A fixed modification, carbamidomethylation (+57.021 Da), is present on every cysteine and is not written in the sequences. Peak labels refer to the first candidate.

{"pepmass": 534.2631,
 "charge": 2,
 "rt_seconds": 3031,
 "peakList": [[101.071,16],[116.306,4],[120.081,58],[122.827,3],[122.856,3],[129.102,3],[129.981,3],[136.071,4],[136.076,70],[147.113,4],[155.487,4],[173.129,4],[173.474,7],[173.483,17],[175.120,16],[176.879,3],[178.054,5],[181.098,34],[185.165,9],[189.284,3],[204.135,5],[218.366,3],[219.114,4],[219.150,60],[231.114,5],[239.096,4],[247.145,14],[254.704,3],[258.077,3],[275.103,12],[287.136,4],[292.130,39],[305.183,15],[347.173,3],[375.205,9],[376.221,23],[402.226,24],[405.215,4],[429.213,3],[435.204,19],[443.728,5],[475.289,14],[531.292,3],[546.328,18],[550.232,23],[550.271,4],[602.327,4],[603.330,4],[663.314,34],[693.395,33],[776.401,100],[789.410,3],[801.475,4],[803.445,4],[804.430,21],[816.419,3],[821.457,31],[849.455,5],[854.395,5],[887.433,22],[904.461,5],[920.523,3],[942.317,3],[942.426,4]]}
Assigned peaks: y1 +R at 175.12, y3 +ME at 435.20, y4 +D at 550.23, y5 +I at 663.31, y6 +L at 776.40, y7 +Q at 904.46, b2 +YQ at 292.13, b3 +L at 405.22, y2-NH3 at 287.14, y7-NH3 at 887.43, y7-H2O^2 at 443.73, b2-NH3 at 275.10, Q immonium at 101.07, Y immonium at 136.08
Candidates:
1. YQLIDMER	0.99
Monoisotopic mass: 1066.5117 Da
Precursor mass error: -0.1 ppm
Bond coverage: 6 of 7
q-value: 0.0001
Protein: Acetate kinase (ackA, Q726S6)
Position in protein: 15-22
Measured neutral mass: 1066.512 Da
Order taken from the database: M6-E7
Another precursor seems to contribute: FVQFAVATGK (2+, m/z 534.30): y1 at 147.11, y2 at 204.14, b2 at 247.15, y3 at 305.18, b3 at 375.21, y4 at 376.22, y5 at 475.29, y6 at 546.33, y7 at 693.40, y8 at 821.46, y9 at 920.52

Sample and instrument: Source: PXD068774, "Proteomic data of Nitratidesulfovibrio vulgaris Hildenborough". The biological source of the sample is Nitratidesulfovibrio vulgaris str. Hildenborough. Sample conditions: strain: Hildenborough DSM 644; material: whole cell pellet; treatment: no sulfamethoxazole; dose: 0 µM; medium: hydrogen, acetate, sulfate; time: day 31, late stationary phase; extract: tryptic digest of crude extract. For digestion, trypsin was used. Acquisition: HCD on Orbitrap Fusion.